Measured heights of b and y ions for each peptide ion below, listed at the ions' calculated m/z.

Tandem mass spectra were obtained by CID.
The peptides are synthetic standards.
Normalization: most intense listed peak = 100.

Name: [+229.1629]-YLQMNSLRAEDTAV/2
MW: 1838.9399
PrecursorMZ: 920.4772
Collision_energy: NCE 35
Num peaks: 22
393.234 17 b1+
506.318 5 b2+
605.278 3 y6+
618.342 5 b8++
634.376 9 b3+
653.861 2 b9++
718.382 11 b10++
761.379 3 y7+
765.417 5 b4+
775.895 100 b11++
826.419 13 b12++
861.938 19 b13++
874.463 5 y8+
879.460 8 b5+
961.495 2 y9+
966.492 3 b6+
1075.538 3 y10+
1079.576 3 b7+
1206.578 4 y11+
1235.677 1 b8+
1334.637 4 y12+
1447.721 5 y13+

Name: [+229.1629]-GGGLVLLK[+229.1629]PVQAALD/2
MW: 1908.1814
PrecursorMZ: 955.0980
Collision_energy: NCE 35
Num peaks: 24
344.213 2 b2+
401.235 6 b3+
514.319 17 b4+
598.910 59 b8++
613.387 26 b5+
647.437 3 b9++
696.971 18 b10++
698.442 2 y11++
713.383 9 y7+
726.471 30 b6+
761.000 70 b11++
796.519 80 b12++
812.006 2 y14++
832.037 93 b13++
839.555 26 b7+
888.579 100 b14++
1070.641 21 y8+
1183.725 13 y9+
1196.813 46 b8+
1296.809 14 y10+
1392.934 4 b10+
1395.877 6 y11+
1508.961 1 y12+
1623.004 1 y14+

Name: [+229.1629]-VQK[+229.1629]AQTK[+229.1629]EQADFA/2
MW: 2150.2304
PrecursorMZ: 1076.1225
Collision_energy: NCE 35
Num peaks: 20
329.239 1 b1+
457.297 2 b2+
736.482 6 b7++
801.003 21 b8++
814.555 5 b3+
847.978 2 y11++
865.032 22 b9++
885.592 5 b4+
900.551 17 b10++
912.007 5 y12++
958.064 100 b11++
1013.651 9 b5+
1031.599 25 b12++
1037.547 3 y7+
1114.698 2 b6+
1138.594 4 y8+
1266.653 2 y9+
1337.690 4 y10+
1694.948 1 y11+
1823.006 1 y12+

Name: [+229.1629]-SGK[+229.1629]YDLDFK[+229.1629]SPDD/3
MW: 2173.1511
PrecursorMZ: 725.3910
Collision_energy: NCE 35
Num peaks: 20
346.124 3 y3+
366.244 3 b3++
433.157 3 y4+
447.776 4 b4++
469.245 4 y6++
505.290 100 b5++
561.832 6 b6++
583.301 1 y8++
619.345 94 b7++
692.879 10 b8++
790.414 6 y5+
871.508 7 b9++
900.975 4 y11++
915.024 9 b10++
929.485 6 y12++
937.483 37 y6+
1009.572 54 b5+
1052.510 4 y7+
1165.594 30 y8+
1237.683 3 b7+

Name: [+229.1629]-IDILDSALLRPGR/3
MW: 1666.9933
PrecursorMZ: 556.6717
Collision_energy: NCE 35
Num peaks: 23
175.119 1 y1+
299.693 1 y5++
329.193 10 y3+
343.254 2 b1+
356.235 1 y6++
391.753 1 y7++
435.269 100 y8++
458.281 12 b2+
485.294 1 y4+
492.783 2 y9++
571.365 8 b3+
598.378 2 y5+
605.867 20 y11++
663.380 8 y12++
670.411 11 b10++
684.449 5 b4+
711.462 1 y6+
747.448 4 b12++
799.476 33 b5+
869.532 2 y8+
886.508 1 b6+
957.545 4 b7+
1070.630 1 b8+

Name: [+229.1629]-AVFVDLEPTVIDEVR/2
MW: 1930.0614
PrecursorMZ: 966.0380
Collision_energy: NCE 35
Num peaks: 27
274.187 3 y2+
301.207 13 b1+
400.276 24 b2+
403.230 14 y3+
518.257 3 y4+
547.344 34 b3+
631.341 4 y5+
646.413 23 b4+
730.409 3 y6+
761.440 100 b5+
831.457 2 y7+
874.524 27 b6+
928.510 93 y8+
1003.566 82 b7+
1057.552 21 y9+
1100.619 1 b8+
1170.636 99 y10+
1201.667 4 b9+
1285.663 47 y11+
1300.735 5 b10+
1384.732 26 y12+
1413.819 4 b11+
1528.846 15 b12+
1531.800 38 y13+
1630.869 18 y14+
1657.889 9 b13+
1756.957 4 b14+

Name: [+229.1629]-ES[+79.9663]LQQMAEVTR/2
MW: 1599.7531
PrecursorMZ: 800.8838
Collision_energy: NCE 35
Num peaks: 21
276.167 2 y2+
359.213 15 b1+
375.235 8 y3+
417.711 3 y7++
481.740 1 y8++
504.278 6 y4+
526.211 5 b2+
575.315 11 y5+
639.295 2 b3+
706.355 100 y6+
767.354 24 b4+
834.414 13 y7+
895.412 8 b5+
962.472 14 y8+
1026.453 7 b6+
1075.556 33 y9+
1097.490 4 b7+
1226.533 11 b8+
1242.555 7 y10+
1325.601 3 b9+
1426.649 4 b10+

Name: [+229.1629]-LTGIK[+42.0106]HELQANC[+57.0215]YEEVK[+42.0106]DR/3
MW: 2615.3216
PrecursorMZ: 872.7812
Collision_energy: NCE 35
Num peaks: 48
290.146 3 y2+
343.254 5 b1+
344.685 2 y5++
392.760 4 b5++
444.302 3 b2+
460.251 15 y3+
461.290 35 b6++
490.738 2 y7++
501.323 6 b3+
525.811 100 b7++
559.320 14 y4+
570.753 2 y8++
582.353 34 b8++
614.407 16 b4+
627.775 3 y9++
646.382 42 b9++
663.293 3 y10++
681.901 52 b10++
688.362 18 y5+
727.322 4 y11++
738.922 37 b11++
783.865 3 y12++
784.513 51 b5+
817.405 20 y6+
818.938 19 b12++
848.386 5 y13++
900.469 7 b13++
916.915 13 y14++
921.572 18 b6+
964.991 8 b14++
980.468 24 y7+
1001.968 3 y15++
1029.512 30 b15++
1050.615 9 b7+
1058.510 2 y16++
1079.046 27 b16++
1087.021 2 y17++
1137.545 5 y18++
1140.499 18 y8+
1163.699 10 b8+
1221.612 23 b18++
1254.542 30 y9+
1291.757 3 b9+
1325.579 30 y10+
1362.794 3 b10+
1453.638 15 y11+
1566.722 9 y12+
1695.764 3 y13+

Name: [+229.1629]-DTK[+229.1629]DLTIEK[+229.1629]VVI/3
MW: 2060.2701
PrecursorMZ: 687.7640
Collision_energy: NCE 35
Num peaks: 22
344.252 2 y4++
345.197 8 b1+
402.255 3 b3++
446.245 1 b2+
459.768 100 b4++
465.315 3 y6++
516.310 17 b5++
566.834 22 b6++
572.381 3 y8++
623.376 17 b7++
629.895 3 y9++
808.524 1 y10++
816.539 10 y5+
859.047 13 y11++
866.527 3 b9++
916.061 8 b10++
918.530 2 b4+
929.623 7 y6+
1030.671 9 y7+
1031.614 7 b5+
1132.661 1 b6+
1143.755 18 y8+

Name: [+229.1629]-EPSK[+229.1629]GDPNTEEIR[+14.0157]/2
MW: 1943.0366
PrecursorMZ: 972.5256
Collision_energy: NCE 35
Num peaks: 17
302.219 6 y2+
359.213 3 b1+
431.261 3 y3+
536.806 3 b6++
757.399 2 b10++
793.423 27 y12++
821.920 2 b11++
872.447 100 y7+
878.462 2 b12++
900.555 4 b4+
957.577 2 b5+
1044.496 3 y9+
1072.604 92 b6+
1513.790 2 b10+
1585.838 6 y12+
1642.832 6 b11+
1755.917 2 b12+

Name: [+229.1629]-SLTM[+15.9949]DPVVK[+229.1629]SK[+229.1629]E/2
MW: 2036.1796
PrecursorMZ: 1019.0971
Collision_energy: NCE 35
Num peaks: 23
317.202 2 b1+
430.286 4 b2+
505.318 2 y2+
531.334 6 b3+
574.376 1 y6++
592.350 6 y3+
622.903 54 y7++
678.369 1 b4+
723.426 2 b9++
766.942 2 b10++
793.396 51 b5+
804.458 3 y10++
861.000 3 y11++
890.449 7 b6+
945.570 17 b11++
949.608 12 y4+
989.518 8 b7+
1048.677 5 y5+
1088.586 7 b8+
1244.798 100 y7+
1359.825 3 y8+
1445.844 2 b9+
1607.908 2 y10+

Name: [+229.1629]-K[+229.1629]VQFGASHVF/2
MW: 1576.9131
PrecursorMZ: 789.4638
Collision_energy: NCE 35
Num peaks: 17
402.214 2 y3+
489.246 1 y4+
509.826 2 b5++
545.345 6 b6++
587.428 4 b1+
588.861 18 b7++
617.304 2 y6+
657.390 100 b8++
686.497 3 b2+
706.924 69 b9++
764.373 2 y7+
814.555 4 b3+
961.624 3 b4+
991.500 1 y9+
1018.645 2 b5+
1089.682 7 b6+
1176.714 9 b7+

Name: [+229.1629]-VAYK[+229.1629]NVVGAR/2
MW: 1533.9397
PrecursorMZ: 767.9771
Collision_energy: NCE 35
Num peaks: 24
303.178 10 y3+
329.239 41 b1+
400.276 24 b2+
402.246 10 y4+
486.811 5 y7++
501.314 33 y5+
517.824 24 b5++
563.339 14 b3+
567.358 75 b6++
568.343 15 y8++
603.861 53 y9++
615.357 23 y6+
616.892 90 b7++
645.403 40 b8++
680.921 50 b9++
920.597 19 b4+
972.615 23 y7+
1034.640 22 b5+
1133.708 24 b6+
1135.678 31 y8+
1206.716 100 y9+
1232.777 16 b7+
1289.798 12 b8+
1360.835 50 b9+

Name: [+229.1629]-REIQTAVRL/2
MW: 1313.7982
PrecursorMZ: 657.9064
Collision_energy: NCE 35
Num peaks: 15
229.658 8 y4++
344.211 12 y6++
386.271 12 b1+
387.271 4 y3+
429.256 4 b5++
465.274 12 y8++
514.309 12 b7++
515.314 8 b2+
592.359 100 b8++
628.398 24 b3+
687.415 4 y6+
800.499 12 y7+
928.541 4 b6+
929.541 20 y8+
1027.610 8 b7+